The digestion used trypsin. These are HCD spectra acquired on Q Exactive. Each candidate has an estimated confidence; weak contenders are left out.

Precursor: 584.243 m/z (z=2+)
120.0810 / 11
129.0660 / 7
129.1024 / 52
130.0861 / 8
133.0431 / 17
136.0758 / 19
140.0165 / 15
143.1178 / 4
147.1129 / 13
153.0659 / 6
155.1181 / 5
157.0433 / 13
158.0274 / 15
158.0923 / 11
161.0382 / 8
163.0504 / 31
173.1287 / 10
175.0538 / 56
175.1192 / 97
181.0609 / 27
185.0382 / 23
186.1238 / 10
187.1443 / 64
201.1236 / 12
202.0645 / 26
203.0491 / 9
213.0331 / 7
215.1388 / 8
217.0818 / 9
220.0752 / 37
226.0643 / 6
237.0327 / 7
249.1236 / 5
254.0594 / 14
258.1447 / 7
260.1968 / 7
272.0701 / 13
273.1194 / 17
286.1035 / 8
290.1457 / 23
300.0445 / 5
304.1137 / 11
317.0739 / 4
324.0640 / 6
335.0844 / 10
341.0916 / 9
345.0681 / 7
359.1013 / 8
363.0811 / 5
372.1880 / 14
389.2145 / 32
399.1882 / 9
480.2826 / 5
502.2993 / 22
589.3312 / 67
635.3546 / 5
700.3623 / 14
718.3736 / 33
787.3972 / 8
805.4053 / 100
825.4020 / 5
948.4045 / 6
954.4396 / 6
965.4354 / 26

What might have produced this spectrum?
(+42.01)-C(+57.02)C(+57.02)SESLVDR
Confidence in the match: probable

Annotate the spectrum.
m/z 133.0431: immonium C(cam)
m/z 158.0923: y1-NH3
m/z 173.1287: int(SL-CO)
m/z 175.0538: a1
m/z 175.1192: y1
m/z 201.1236: int(SL)
m/z 203.0491: b1
m/z 217.0818: int(SE)
m/z 273.1194: y2-NH3
m/z 286.1035: int(SES-H2O)
m/z 290.1457: y2
m/z 304.1137: int(SES)
m/z 335.0844: a2
m/z 345.0681: b2-H2O
m/z 363.0811: b2
m/z 372.1880: y3-NH3
m/z 389.2145: y3
m/z 502.2993: y4
m/z 589.3312: y5
m/z 700.3623: y6-H2O
m/z 718.3736: y6
m/z 787.3972: y7-H2O
m/z 805.4053: y7
m/z 948.4045: y8-NH3
m/z 965.4354: y8

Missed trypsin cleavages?
No site was missed.

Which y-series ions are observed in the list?
y1, y2, y3, y4, y5, y6, y7 and y8.